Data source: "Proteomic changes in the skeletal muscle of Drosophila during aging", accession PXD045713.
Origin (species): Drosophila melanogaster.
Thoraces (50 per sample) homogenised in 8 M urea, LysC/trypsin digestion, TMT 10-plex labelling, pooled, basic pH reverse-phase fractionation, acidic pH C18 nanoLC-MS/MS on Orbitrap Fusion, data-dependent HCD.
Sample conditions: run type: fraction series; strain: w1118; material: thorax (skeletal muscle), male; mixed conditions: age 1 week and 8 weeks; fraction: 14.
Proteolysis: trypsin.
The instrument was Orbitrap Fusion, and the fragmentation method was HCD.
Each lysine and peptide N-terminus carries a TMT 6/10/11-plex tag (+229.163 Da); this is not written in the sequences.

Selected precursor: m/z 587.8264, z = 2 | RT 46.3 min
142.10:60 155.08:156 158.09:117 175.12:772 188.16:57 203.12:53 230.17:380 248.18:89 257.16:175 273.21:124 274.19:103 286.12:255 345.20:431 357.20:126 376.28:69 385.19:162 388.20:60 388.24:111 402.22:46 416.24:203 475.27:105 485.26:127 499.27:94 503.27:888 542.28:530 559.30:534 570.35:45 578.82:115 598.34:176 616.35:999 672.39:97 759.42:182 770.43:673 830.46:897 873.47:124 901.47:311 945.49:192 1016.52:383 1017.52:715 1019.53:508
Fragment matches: 175.12 [y1]; 274.19 [y2]; 559.30 [y5]; 672.39 [y6]; 759.42 [y7]; 830.46 [y8]; 345.20 [b1]; 416.24 [b2]; 503.27 [b3]; 616.35 [b4]; 770.43 [b6]; 901.47 [b7]; 158.09 [y1-NH3]; 257.16 [y2-NH3]; 388.20 [y3-NH3]; 542.28 [y5-NH3]; 485.26 [b3-H2O]; 598.34 [b4-H2O]; 388.24 [a2]; 475.27 [a3]; 873.47 [a7]; 578.82 [precursor-H2O^2]; 155.08 [internal PG]; 286.12 [internal PGM]; 385.19 [internal PGMV]; 230.17 [intact tag]
Proposed peptides:
1. DASIPGMVR	99%
PTMs: only the fixed ones
Protein match: Isoform H of Methionine-R-sulfoxide reductase B1 (SelR, Q8INK9-7)
Location: 88-96
Order not shown by the fragments: P5-G6